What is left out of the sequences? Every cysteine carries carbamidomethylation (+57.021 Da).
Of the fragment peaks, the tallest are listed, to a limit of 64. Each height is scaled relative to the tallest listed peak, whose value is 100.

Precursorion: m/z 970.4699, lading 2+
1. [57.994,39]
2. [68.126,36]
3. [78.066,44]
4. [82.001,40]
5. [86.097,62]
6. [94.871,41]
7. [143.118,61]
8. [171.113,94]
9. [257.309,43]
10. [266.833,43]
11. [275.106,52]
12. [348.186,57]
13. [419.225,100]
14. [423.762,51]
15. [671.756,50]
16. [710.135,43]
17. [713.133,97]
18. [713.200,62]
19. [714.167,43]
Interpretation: GIEDLDFFIGDEAVANSK, about even
What each peak is:
y3 348.186
y4 419.225
b2 171.113
a2 143.118
immonium L/I 86.097

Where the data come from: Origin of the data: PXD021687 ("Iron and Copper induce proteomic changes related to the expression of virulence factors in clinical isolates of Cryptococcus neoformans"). Organism(s): Cryptococcus neoformans VNI. Recorded for this sample: strain: clinical isolate 2807 (VNI); material: cytoplasmic protein extract of yeast cells; medium: minimal medium. Digestion of the proteins employed trypsin. The spectra were recorded on Q Exactive HF.